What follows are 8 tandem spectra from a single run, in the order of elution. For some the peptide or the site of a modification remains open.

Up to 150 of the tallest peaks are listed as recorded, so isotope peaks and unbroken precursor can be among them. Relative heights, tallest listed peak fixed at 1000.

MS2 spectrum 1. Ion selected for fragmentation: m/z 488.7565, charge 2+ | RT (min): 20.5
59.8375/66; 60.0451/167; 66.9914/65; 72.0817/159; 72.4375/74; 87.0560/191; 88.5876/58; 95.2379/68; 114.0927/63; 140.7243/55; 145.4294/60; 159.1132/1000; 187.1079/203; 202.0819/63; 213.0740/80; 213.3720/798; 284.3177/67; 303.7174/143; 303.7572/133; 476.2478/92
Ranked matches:
1. SVNSLSGGQK	0.60
Peaks accounted for: 476.2478 y5, 187.1079 b2, 60.0451 a1, 159.1132 a2, 202.0819 int(NS), 72.0817 V immonium, 87.0560 N immonium

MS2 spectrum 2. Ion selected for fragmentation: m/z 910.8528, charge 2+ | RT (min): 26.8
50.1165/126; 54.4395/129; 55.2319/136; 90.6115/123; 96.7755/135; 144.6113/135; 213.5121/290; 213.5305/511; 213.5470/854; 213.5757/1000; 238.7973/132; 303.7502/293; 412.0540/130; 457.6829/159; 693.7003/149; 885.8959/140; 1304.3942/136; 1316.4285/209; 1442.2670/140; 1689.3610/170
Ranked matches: unassigned

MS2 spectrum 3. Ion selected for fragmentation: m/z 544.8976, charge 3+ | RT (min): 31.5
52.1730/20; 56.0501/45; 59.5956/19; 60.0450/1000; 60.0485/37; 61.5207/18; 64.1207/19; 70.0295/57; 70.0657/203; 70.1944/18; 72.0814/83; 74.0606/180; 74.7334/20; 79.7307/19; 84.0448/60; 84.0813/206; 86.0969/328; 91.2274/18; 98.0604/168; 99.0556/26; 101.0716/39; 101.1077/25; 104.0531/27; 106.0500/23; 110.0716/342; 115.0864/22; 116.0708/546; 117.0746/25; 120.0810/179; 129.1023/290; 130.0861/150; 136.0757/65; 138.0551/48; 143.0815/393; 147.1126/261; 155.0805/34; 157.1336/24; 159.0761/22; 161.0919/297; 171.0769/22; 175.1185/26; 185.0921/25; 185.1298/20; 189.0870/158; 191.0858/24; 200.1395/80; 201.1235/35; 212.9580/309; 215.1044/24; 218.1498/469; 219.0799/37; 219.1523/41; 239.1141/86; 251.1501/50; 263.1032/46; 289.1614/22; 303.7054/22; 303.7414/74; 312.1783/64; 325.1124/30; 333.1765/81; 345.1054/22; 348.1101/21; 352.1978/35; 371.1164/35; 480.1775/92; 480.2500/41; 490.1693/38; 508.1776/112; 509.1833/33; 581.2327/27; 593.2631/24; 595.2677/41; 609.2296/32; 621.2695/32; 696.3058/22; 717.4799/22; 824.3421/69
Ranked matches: none found

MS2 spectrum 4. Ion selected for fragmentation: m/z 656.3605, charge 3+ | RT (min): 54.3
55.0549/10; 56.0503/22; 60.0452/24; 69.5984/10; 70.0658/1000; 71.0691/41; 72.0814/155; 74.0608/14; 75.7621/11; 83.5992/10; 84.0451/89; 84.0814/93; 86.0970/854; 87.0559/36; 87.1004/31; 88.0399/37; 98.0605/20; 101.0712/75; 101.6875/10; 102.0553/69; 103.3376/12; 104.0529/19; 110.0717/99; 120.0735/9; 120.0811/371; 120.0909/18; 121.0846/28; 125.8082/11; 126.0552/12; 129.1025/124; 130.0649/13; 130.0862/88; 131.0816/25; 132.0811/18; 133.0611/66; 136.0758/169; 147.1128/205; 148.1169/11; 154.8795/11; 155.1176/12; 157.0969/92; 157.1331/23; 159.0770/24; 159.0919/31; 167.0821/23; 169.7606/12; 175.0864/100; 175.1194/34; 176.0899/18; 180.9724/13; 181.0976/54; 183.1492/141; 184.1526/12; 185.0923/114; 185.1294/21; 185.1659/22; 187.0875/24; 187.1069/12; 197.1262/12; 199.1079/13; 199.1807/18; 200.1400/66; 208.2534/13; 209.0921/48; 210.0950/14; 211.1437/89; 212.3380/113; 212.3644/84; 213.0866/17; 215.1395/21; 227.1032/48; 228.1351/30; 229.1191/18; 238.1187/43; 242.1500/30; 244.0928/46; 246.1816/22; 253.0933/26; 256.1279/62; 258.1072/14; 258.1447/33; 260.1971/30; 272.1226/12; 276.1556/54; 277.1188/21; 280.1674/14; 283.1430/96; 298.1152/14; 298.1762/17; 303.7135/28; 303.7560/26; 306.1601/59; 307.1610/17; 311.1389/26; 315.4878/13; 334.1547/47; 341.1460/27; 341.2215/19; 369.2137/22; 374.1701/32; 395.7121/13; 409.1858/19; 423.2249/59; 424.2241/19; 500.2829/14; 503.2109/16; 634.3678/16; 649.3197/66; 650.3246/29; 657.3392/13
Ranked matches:
1. LPSALDNRPLQLPEFEK	0.35
Peaks accounted for: 147.1128 y1, 74.0608 y1²⁺, 276.1556 y2, 423.2249 y3, 649.3197 y5, 211.1437 b2, 298.1762 b3, 369.2137 b4, 129.1025 y1-H2O, 130.0862 y1-NH3, 258.1447 y2-H2O, 280.1674 b3-H2O, 183.1492 a2, 341.2215 a4, 131.0816 int(SA-CO), 157.0969 int(PS-CO), 157.1331 int(AL-CO), 159.0770 int(SA), 167.0821 int(PS-H2O), 185.0923 int(PS), 185.1294 int(AL), 199.1079 int(PE-CO), 209.0921 int(PE-H2O), 227.1032 int(PE), 229.1191 int(LD), 238.1187 int(PSA-H2O), 242.1500 int(LQ), 256.1279 int(PSA), 277.1188 int(EF), 374.1701 int(PEF), 503.2109 int(PEFE), 60.0452 S immonium, 70.0658 P immonium, 84.0451 E-H2O immonium, 84.0814 K-NH3 immonium, 86.0970 L/I immonium, 87.0559 N immonium, 88.0399 D immonium, 101.0712 Q immonium, 102.0553 E immonium, 120.0811 F immonium, 71.0691 P immonium M+1, 87.1004 L/I immonium M+1, 121.0846 F immonium M+1, 148.1169 y1 M+1, 184.1526 a2 M+1, 210.0950 int(PE-H2O) M+1, 424.2241 y3 M+1, 650.3246 y5 M+1

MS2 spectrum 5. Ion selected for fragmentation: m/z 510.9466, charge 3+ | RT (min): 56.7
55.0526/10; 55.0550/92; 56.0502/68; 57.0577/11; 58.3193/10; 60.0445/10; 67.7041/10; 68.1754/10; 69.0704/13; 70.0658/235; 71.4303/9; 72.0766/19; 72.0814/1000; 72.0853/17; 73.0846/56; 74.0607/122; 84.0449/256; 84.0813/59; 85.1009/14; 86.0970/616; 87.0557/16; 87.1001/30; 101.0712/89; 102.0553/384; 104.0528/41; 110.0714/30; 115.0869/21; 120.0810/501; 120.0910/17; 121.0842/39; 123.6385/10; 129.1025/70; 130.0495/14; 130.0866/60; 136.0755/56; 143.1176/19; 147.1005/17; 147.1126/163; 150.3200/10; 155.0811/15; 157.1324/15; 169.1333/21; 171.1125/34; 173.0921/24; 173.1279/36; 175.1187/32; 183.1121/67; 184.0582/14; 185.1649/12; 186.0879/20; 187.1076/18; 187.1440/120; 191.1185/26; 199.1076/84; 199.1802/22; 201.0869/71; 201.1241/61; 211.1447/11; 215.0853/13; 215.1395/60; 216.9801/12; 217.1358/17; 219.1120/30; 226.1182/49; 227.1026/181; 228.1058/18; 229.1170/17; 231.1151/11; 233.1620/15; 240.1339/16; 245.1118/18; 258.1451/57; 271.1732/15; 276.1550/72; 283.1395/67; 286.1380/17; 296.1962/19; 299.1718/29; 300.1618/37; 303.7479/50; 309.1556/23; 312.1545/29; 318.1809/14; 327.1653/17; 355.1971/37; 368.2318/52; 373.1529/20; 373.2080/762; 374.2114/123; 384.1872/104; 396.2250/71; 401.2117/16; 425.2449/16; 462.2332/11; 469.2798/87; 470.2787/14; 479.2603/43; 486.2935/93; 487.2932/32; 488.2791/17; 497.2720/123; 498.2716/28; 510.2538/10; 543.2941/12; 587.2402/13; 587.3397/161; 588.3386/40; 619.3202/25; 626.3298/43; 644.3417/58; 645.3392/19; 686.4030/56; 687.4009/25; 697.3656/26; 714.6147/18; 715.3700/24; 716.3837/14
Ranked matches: no reliable match

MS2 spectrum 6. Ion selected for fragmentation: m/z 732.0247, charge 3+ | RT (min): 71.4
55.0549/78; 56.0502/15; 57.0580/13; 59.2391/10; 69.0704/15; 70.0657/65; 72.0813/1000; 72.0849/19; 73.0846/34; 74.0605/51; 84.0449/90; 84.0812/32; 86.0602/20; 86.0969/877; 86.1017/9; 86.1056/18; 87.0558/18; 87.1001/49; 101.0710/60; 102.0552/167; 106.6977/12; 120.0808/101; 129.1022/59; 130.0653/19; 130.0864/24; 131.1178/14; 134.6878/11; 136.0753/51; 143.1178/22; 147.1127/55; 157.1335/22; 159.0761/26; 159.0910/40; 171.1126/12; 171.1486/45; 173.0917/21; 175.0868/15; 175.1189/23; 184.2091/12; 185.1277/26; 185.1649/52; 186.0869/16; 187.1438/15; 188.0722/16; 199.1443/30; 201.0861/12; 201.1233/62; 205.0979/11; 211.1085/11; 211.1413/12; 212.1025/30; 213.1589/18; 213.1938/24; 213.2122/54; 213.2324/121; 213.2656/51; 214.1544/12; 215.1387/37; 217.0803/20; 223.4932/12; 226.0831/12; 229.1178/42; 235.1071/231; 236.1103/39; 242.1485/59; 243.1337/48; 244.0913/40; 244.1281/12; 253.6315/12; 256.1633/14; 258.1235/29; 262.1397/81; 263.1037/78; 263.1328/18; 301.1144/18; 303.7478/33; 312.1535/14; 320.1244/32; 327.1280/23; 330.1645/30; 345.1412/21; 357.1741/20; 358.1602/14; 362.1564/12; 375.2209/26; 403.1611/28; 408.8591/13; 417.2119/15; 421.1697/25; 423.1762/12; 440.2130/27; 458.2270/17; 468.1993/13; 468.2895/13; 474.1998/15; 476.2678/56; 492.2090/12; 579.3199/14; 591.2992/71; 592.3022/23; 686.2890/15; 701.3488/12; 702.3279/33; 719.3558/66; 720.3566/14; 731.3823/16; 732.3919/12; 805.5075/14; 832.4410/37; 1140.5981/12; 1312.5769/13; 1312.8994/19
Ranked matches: not identified
Several fragments fit a peptide of similar m/z: DFGTAENADLEVVLQDTIDK, charge 3, m/z 731.69; its peaks: 147.1127 y1, 262.1397 y2, 263.1037 b2, 320.1244 b3, 375.2209 y3, 421.1697 b4, 476.2678 y4, 492.2090 b5, 591.2992 y5, 719.3558 y6, 832.4410 y7

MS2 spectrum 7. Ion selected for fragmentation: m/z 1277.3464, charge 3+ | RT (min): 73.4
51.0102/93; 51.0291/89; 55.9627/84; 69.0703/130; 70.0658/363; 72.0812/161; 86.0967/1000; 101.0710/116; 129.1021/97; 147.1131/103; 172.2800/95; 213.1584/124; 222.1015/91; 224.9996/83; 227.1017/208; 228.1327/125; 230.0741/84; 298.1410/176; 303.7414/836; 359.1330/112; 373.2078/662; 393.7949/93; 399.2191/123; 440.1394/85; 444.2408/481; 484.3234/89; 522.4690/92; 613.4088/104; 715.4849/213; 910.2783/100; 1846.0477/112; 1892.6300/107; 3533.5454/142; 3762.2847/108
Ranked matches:
1. IVADLNADPSVTGILVQAPLPEAVNDQQVFSAIAPEK	0.60
Peaks accounted for: 147.1131 y1, 373.2078 y3, 444.2408 y4, 213.1584 b2, 399.2191 b4, 129.1021 y1-H2O, 227.1017 int(PE), 228.1327 int(LN), 230.0741 int(ND), 70.0658 P immonium, 72.0812 V immonium, 86.0967 L/I immonium, 101.0710 Q immonium

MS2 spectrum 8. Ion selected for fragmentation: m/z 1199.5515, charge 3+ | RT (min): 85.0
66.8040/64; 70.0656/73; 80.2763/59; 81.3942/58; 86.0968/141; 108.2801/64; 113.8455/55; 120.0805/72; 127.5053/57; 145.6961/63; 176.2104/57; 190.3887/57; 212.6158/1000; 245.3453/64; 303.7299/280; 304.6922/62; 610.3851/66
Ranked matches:
1. (pyro)-QAVAAATANGSSSTEAQTTNAQSLPADSGTTDATFDR	0.60
Peaks accounted for: 70.0656 P immonium, 86.0968 L/I immonium, 120.0805 F immonium

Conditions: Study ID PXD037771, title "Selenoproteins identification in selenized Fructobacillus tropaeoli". The specimen is from Fructobacillus tropaeoli. Conditions of this sample: strain: CRL 2034; material: cell-free extract; medium: MRSf; time: 24 h growth; extract: size-exclusion chromatography selenium peak fraction, trypsin digest. Proteolysis: trypsin. Instrument used: Q Exactive HF. Fragmentation used: HCD.